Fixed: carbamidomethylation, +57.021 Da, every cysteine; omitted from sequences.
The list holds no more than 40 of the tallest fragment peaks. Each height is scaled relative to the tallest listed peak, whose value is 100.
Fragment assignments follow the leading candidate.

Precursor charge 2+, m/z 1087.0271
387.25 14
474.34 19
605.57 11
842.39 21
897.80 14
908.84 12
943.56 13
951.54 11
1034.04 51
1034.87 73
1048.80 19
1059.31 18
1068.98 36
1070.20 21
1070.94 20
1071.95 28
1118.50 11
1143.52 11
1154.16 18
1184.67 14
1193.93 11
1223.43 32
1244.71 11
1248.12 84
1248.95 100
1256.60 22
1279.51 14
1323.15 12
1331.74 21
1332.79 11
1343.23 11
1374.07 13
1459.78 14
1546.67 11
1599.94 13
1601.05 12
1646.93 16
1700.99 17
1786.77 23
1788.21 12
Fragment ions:
y4	387.25
y5 +S	474.34
y12	1331.74
b7	842.39
b10 +CLE	1244.71
b15	1786.77
y12+i	1332.79
Candidates, best first:
1) GLEEVQWCLEQLLTSPSPS	60%

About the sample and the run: The study covers Homo sapiens and Mus musculus. Recorded for this sample: method: CID, ion trap MS/MS peak list (MaxQuant). enzyme=trypsin. Fragment masses are of low resolution, good to about 0.5 m/z.